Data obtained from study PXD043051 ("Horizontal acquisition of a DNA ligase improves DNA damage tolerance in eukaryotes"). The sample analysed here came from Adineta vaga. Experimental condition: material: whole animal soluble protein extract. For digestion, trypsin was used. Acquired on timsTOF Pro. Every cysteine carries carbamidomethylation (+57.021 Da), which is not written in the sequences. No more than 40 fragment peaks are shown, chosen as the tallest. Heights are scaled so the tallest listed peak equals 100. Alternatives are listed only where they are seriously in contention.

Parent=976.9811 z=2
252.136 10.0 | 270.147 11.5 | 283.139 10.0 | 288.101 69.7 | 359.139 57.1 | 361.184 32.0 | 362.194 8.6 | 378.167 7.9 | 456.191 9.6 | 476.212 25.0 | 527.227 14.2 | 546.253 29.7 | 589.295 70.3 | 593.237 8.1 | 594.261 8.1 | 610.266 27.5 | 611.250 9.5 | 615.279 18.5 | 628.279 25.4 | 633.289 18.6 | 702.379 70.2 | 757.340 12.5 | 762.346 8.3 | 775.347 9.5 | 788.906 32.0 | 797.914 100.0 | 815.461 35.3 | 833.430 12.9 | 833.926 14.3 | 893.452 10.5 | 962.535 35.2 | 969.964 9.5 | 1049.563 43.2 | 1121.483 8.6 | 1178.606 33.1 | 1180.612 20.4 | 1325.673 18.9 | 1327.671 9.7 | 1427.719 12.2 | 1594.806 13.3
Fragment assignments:
y14^2+ 797.914
y5 589.295
y6 702.379
b2 288.101
b3 359.139
y9 1049.563
y7 815.461
y8 962.535
y10 1178.606
y14-H2O^2+ 788.906
y3 361.184
int PATFE 546.253
b6-H2O 610.266
b6 628.279
y4 476.212
y11 1325.673
int PATFES 633.289
y15^2+ isotope 833.926
b5 527.227
y14 1594.806
y15^2+ 833.430
b7-H2O 757.340
int PAT 270.147
int PAT-H2O 252.136
int NAP 283.139
b4 456.191
b7 775.347
b6-NH3 611.250
int TFE 378.167
Top hit: [Acetyl]-MNAPATFESFLLLDGER (99%)
PTMs: acetylation on the N-terminus | Chemical formula: C87H133N21O28S | Theoretical neutral mass: 1951.9350 Da | Precursor mass error: +6.5 ppm | Intensity explained: 88% | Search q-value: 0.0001 | Measured neutral mass: 1951.948 Da | Residues whose order the peaks leave open: M1-N2, G15-R17